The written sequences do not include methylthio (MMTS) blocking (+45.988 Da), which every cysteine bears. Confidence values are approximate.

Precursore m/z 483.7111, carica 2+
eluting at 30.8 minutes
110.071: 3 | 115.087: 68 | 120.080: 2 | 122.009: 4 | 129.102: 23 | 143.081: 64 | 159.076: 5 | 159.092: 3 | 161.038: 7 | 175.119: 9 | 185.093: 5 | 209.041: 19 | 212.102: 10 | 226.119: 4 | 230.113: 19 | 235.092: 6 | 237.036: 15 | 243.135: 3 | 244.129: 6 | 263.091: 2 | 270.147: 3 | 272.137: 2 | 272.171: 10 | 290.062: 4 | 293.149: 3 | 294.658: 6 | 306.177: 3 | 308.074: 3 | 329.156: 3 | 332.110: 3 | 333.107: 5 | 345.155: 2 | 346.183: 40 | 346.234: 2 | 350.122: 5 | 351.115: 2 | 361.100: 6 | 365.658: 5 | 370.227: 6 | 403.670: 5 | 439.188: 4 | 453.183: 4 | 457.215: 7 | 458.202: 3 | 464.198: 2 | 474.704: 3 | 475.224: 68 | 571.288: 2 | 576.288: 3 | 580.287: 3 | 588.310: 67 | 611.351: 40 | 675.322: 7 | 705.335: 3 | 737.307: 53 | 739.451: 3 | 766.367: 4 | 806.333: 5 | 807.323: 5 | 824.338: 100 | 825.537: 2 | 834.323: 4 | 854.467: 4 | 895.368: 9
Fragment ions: y1 (175.119) | y3 (346.183) | y4 (475.224) | y5 (588.310) | y5++ (294.658) | y6 (737.307) | y7 (824.338) | y8 (895.368) | b2 (143.081) | b3 (230.113) | y2-NH3 (272.137) | y3-NH3 (329.156) | y4-H2O (457.215) | y4-NH3 (458.202) | y5-NH3 (571.288) | y7-H2O (806.333) | y7-H2O++ (403.670) | y8-H2O++ (439.188) | b3-H2O (212.102) | b4-H2O (361.100) | a2 (115.087) | prec-H2O++ (474.704) | int AS (159.076) | int SC-CO (209.041) | int SC (237.036) | int LE (243.135) | int ASC-H2O (290.062) | int ASC (308.074) | int SCL-H2O (332.110) | int SCL (350.122)
Hits:
  AASCLEGNR (confident)
Chemical formula: C36H63N13O14S2
Calculated mass: 965.4059 Da
Intensity explained: 76%
Bond coverage: 7 of 8
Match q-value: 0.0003
Neutral mass: 965.408 Da
Stretches of unproven order: G7-N8

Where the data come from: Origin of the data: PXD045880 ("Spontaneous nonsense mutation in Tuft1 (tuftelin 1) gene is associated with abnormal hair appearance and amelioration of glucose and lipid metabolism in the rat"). The specimen is from Rattus norvegicus. Sample conditions: strain: BXH6 recombinant inbred; material: liver; genotype: Tuft1 nonsense mutant. The peptides come from proteins digested with trypsin. Fragmentation: HCD; instrument: Orbitrap Exploris 480.